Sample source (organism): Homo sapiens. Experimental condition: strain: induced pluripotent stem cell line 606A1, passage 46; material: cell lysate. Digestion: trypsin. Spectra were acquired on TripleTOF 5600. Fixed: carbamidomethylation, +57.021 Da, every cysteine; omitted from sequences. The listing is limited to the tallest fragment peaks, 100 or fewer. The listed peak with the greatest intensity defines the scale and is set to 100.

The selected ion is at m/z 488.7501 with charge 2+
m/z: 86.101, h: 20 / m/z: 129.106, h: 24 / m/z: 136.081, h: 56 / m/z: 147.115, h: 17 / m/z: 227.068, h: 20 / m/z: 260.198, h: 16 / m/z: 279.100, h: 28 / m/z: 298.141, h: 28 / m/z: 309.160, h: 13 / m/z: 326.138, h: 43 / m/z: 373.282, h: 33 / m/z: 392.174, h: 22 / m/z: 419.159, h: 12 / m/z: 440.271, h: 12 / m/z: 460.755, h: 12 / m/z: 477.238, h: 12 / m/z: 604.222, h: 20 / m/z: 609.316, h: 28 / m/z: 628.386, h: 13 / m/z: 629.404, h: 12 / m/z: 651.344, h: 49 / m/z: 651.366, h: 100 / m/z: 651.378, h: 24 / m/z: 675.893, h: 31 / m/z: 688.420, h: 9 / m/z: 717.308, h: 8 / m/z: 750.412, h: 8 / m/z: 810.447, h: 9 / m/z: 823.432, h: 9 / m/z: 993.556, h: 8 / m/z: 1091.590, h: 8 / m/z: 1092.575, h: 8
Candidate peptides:
1) [-17.0265]-QDVYDLLK (strong, 90%)
Modified residues: cyclisation to pyroglutamate on the N-terminus | Elemental formula: C45H69N9O15 | Mass error: -5.8 ppm | Bonds covered: 5 of 7 | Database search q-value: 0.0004 | From protein: 26S proteasome non-ATPase regulatory subunit 1 (PSMD1, Q99460) | Protein positions: 491-498 | Neutral mass: 975.486 Da | Stretches of unproven order: Q1-D2, Y4-D5
Peak assignments:
- y1, 147.12
- y2, 260.20
- y3, 373.28
- y5, 651.37
- b2, 227.07
- b3, 326.14
- b5, 604.22
- b6, 717.31
- a3, 298.14
- int(YD), 279.10